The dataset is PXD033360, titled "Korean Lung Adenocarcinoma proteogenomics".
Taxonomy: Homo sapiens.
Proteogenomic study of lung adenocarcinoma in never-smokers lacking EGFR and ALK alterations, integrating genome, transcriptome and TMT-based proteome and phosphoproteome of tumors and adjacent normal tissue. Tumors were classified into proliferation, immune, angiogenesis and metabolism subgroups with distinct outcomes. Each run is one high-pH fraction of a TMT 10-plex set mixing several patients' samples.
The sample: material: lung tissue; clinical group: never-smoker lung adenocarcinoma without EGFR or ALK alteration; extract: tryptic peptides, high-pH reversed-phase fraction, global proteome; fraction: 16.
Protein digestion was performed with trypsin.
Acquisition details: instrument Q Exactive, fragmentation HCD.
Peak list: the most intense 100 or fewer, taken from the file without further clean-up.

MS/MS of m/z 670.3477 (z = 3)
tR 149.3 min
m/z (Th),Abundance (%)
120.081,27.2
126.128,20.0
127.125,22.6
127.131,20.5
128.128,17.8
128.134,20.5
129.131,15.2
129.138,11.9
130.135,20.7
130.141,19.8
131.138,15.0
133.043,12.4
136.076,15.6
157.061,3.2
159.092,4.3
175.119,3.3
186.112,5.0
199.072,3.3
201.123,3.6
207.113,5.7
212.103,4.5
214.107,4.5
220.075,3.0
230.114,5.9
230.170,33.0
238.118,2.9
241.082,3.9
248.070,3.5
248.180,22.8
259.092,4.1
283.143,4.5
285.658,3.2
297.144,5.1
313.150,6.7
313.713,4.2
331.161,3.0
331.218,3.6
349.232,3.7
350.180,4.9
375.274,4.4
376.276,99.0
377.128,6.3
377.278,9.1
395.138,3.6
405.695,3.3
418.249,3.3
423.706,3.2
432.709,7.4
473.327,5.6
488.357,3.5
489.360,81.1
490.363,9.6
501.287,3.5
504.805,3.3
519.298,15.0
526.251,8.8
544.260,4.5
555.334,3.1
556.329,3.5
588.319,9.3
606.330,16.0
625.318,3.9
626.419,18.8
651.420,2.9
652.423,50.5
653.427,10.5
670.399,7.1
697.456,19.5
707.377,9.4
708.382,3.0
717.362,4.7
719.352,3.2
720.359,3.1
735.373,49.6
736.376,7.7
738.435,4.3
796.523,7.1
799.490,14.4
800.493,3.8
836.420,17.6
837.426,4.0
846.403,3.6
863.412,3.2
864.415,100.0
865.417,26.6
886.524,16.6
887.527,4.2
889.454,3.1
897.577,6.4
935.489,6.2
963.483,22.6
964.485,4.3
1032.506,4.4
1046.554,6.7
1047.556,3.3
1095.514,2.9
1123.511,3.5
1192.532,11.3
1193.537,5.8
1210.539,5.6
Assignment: [TMT6plex]-TSTSEEVC[Carbamidomethyl]SFYLK[TMT6plex] 0.99
Modified residues: a TMT 6/10/11-plex tag on the N-terminus, carbamidomethylation on C8 and a TMT 6/10/11-plex tag on K13
Molecular formula: C83[13C]8H143N17[15N]2O29S
Calculated monoisotopic mass: 2008.0229 Da
Matched intensity: 80%
Bonds covered: 12 of 12
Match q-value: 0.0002
Neutral mass: 2008.021 Da
Fragment assignments:
mz,ion
120.081,F immonium
126.128,reporter ion
127.125,reporter ion
127.131,reporter ion
128.128,reporter ion
128.134,reporter ion
129.131,reporter ion
129.138,reporter ion
130.135,reporter ion
130.141,reporter ion
131.138,reporter ion
133.043,C(cam) immonium
136.076,Y immonium
220.075,C[Carbamidomethyl]S-CO internal
230.170,intact tag
241.082,EE-H2O internal
248.070,C[Carbamidomethyl]S internal
259.092,EE internal
331.218,b1
376.276,y1
377.128,C[Carbamidomethyl]SF-H2O internal
377.278,y1 13C
395.138,C[Carbamidomethyl]SF internal
418.249,b2
489.360,y2
490.363,y2 13C
501.287,b3-H2O
519.298,b3
588.319,b4-H2O
606.330,b4
652.423,y3
653.427,y3 13C
707.377,a5
708.382,a5 13C
717.362,b5-H2O
735.373,b5
736.376,b5 13C
799.490,y4
800.493,y4 13C
836.420,a6
837.426,a6 13C
846.403,b6-H2O
864.415,b6
865.417,b6 13C
886.524,y5
887.527,y5 13C
935.489,a7
963.483,b7
964.485,b7 13C
1046.554,y6
1047.556,y6 13C
1095.514,a8
1123.511,b8
1192.532,b9-H2O
1193.537,b9-H2O 13C
1210.539,b9